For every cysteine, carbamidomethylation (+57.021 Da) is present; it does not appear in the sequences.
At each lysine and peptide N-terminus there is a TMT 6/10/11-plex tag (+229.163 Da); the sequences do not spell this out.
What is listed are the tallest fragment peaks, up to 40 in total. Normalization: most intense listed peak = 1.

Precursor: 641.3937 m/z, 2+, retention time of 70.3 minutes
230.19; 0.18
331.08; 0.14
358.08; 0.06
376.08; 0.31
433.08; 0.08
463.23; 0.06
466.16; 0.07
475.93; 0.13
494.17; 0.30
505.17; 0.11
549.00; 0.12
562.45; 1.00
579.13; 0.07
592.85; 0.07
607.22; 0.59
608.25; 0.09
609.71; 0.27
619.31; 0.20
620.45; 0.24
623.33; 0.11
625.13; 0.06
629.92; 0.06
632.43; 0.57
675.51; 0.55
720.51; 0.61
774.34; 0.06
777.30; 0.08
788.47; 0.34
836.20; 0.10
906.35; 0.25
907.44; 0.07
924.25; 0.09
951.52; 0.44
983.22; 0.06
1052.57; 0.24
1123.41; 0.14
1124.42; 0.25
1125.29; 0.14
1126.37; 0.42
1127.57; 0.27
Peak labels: {"376.08": "y(1)", "505.17": "y(2)", "562.45": "y(3)", "675.51": "y(4)", "788.47": "y(5)", "951.52": "y(6)", "331.08": "b(1)", "494.17": "b(2)", "607.22": "b(3)", "720.51": "b(4)", "777.30": "b(5)", "906.35": "b(6)", "358.08": "y(1)-H2O", "466.16": "a(2)", "579.13": "a(3)", "632.43": "parent-H2O^2+", "608.25": "b(3) 13C", "907.44": "b(6) 13C"}
Peptide: TYLIGEK (secure)
Modified residues: only the fixed ones
Calculated monoisotopic mass: 1280.7746 Da
Matched intensity: 63%
Bond coverage: 6 of 6
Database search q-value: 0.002
Protein match: Villin-1 (Vil1, Q62468)
Measured neutral mass: 1280.773 Da
Residues the ladder does not order: none

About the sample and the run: The material is from Mus musculus. Sample conditions: material: jejunal tissue. The protease used was trypsin. Acquired on Orbitrap Fusion Lumos with CID. Low-resolution MS/MS; allow 0.5 m/z on fragment masses.